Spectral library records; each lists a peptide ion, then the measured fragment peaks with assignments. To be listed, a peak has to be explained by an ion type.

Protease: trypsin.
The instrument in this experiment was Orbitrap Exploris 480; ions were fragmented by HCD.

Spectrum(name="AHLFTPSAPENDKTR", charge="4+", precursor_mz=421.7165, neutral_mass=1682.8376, x=[110.071,120.081,158.093,175.119,209.103,286.139,322.188,430.217,465.733,469.257,552.292,570.300,633.331,762.376,859.427], int=[4508,5441,2204,9604,6555,3045,4800,9999,1571,2876,1835,2131,3505,2136,3813], ann=["Imm-H","Imm-F","y1-NH3","y1","b2","int(TPS)","b3","y7++","y8++","b4","b5-H2O","b5","y5","y6","y7"])
Match confidence: very strong

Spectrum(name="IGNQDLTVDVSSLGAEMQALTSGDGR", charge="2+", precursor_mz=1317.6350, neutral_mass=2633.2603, x=[232.140,404.186,491.218,511.213,528.237,592.267,624.300,641.325,705.350,724.359,725.347,742.367,776.389,823.427,824.413,841.440,904.444,956.456,1035.485,1037.519,1055.536,1056.534,1164.540,1235.565,1292.583,1324.669,1405.658,1492.707,1579.731,1678.816,1793.824,1892.895,1993.940], int=[5375,2187,4453,1395,4345,7284,1288,2014,3984,1874,1616,1288,4665,2654,2193,2553,2949,2824,3164,1423,1290,1515,2861,2546,9965,1357,2866,4055,9999,2917,8759,3535,3532], ann=["y2","y4","y5","b5-NH3","b5","y6","b6-NH3","b6","y7","b7-H2O","b7-NH3","b7","y8","b8-H2O","b8-NH3","b8","y9","b9","y10","b10-H2O","b10","b10 isotope","y11","y12","y13","b13-H2O","y14","y15","y16","y17","y18","y19","y20"])
Match confidence: very strong

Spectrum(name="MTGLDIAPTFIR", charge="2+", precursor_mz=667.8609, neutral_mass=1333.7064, x=[104.053,120.080,143.117,171.113,175.119,205.100,233.095,272.106,272.161,286.139,290.116,387.188,518.225,633.371,704.408,817.490,932.519,1045.608,1102.624], int=[2272,1343,974,989,1215,3293,3608,2597,831,1213,2549,1815,1582,8798,9999,5146,9066,1058,5624], ann=["Imm-M","Imm-F","int(GL-CO)","int(GL)","y1","a2","b2","b3-H2O","int(TGL)","int(GLD)","b3","int(TGLD)","b5","y5","y6","y7","y8","y9","y10"])
Match confidence: very strong